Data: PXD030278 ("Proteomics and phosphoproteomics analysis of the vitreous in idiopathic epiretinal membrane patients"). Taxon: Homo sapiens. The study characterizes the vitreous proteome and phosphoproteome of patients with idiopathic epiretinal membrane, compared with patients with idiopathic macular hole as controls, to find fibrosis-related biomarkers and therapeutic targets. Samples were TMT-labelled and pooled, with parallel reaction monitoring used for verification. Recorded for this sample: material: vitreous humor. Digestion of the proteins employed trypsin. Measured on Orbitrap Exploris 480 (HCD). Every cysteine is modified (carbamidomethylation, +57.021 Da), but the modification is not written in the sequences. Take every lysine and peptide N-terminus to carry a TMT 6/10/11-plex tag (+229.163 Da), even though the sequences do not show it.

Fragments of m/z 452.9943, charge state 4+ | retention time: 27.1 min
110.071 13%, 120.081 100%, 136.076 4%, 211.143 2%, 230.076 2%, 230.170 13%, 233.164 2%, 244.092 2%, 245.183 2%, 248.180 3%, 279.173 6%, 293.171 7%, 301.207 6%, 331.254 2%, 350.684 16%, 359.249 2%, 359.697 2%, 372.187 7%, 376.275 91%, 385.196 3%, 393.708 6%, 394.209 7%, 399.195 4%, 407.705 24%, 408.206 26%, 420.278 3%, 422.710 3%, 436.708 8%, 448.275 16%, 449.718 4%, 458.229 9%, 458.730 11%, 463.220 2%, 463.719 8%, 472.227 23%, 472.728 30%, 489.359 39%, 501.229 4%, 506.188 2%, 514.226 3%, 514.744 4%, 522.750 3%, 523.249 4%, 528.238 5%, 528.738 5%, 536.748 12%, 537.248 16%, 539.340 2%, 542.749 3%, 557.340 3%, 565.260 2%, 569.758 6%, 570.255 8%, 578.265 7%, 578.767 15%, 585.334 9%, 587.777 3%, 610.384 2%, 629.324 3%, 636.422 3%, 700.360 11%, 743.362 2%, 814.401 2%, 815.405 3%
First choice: AFHDNEETFLK (99%)
PTMs: only the fixed ones
Chemical formula: C77[13C]8H127N17[15N]2O24
Theoretical neutral mass: 1807.9510 Da
Precursor error: -1.6 ppm
Bond coverage: 10 of 10
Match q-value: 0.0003
Source protein: Albumin (ALB, P02768)
Protein positions: 150-160
Interpreted peaks: [(110.07, "H immonium"), (120.08, "F immonium"), (230.08, "int DN"), (230.17, "intact tag"), (244.09, "int NE"), (245.18, "y2++"), (293.17, "b3++"), (301.21, "b1"), (350.68, "b4++"), (359.25, "y1-NH3"), (376.28, "y1"), (399.20, "b5-NH3++"), (407.71, "b5++"), (420.28, "a2"), (448.28, "b2"), (463.22, "b6-H2O++"), (472.23, "b6++"), (489.36, "y2"), (528.24, "b7-NH3++"), (528.74, "b7-NH3++ M+1"), (536.75, "b7++"), (557.34, "a3"), (578.27, "b8-H2O++"), (585.33, "b3"), (636.42, "y3"), (700.36, "b4"), (814.40, "b5")]